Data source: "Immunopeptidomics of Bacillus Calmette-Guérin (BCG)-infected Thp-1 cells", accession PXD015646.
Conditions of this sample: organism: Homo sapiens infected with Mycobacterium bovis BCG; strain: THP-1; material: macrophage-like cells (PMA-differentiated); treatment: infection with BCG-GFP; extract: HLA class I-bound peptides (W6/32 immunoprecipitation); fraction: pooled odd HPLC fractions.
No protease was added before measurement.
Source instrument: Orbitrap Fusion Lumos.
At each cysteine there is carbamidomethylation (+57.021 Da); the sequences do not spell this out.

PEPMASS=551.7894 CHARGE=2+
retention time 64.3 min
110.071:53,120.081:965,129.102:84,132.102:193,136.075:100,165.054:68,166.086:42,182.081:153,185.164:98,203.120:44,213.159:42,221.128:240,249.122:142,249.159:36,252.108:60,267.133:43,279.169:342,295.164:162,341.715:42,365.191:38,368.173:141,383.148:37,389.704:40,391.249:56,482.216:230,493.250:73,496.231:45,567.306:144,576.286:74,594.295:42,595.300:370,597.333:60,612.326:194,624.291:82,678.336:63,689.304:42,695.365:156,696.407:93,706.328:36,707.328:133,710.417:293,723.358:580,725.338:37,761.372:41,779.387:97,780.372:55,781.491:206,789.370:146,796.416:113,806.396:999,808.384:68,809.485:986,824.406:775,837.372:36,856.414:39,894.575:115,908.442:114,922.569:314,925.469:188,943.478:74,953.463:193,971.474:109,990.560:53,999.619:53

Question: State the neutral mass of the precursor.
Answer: Multiplying (m/z − 1.00728) by 2 gives a neutral mass of 1101.564 Da.

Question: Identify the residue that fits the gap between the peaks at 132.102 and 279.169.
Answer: Between the peaks lies a gap of 147.067, matching phenylalanine (F), for which the residue mass is 147.068.

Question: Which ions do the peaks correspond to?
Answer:
imm. H 110.071
imm. F 120.081
y1 132.102
a2 203.120
int(TF-CO) 221.128
int(TF) 249.122
int(HN) 252.108
y2 279.169
int(HNL) 365.191
b3 368.173
int(MHN) 383.148
b4 482.216
y8-H2O²⁺ 493.250
int(MHNL) 496.231
a5 567.306
b5 595.300
a6 695.365
b6-NH3 706.328
b6 723.358
a7 796.416
b7-H2O 806.396
b7 824.406
a8 943.478
b8-H2O 953.463
b8 971.474

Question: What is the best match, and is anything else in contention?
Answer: VMHNLQTFL - very strong

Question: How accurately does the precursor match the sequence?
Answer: The theoretical m/z is 551.7893, which gives an error of +0.1 ppm.

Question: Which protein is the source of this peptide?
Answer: PH domain leucine-rich repeat-containing protein phosphatase 1 (PHLPP1, O60346, Homo sapiens), residues 735 to 743.

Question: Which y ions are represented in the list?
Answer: y1 and y2.